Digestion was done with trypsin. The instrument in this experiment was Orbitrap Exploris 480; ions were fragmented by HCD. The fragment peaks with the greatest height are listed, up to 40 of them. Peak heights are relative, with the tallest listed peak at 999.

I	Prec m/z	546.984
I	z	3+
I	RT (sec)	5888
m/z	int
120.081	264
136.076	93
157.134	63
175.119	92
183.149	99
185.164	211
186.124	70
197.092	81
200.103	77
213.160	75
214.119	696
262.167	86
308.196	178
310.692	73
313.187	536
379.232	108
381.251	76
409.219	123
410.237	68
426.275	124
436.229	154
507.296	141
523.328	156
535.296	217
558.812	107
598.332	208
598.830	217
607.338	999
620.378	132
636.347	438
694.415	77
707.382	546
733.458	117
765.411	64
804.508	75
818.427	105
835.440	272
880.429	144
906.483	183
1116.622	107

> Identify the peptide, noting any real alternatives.
VNVIPPLAQATVNFR
Estimated probability: 0.99
Other possibilities: nothing close

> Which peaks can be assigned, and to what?
607.338 [y11 2+]; 214.119 [b2]; 707.382 [y6]; 313.187 [b3]; 636.347 [y5]; 835.440 [y7]; 120.081 [imm. F]; 535.296 [y4]; 598.830 [y11-NH3 2+]; 185.164 [internal VI-CO]; 598.332 [y11-H2O 2+]; 906.483 [y8]; 308.196 [internal IPP]; 523.328 [b5]; 436.229 [y3]; 507.296 [internal PPLAQ]; 620.378 [b6]; 426.275 [b4]; 409.219 [y7-H2O 2+]; 733.458 [b7]; 379.232 [internal PPLA]; 1116.622 [y10]; 558.812 [y10 2+]; 818.427 [y7-NH3]; 175.119 [y1]; 197.092 [b2-NH3]; 200.103 [internal AQ]; 804.508 [b8]; 213.160 [internal VI]; 186.124 [a2]; 410.237 [internal PLAQ]

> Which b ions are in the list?
b2, b3, b4, b5, b6, b7 and b8.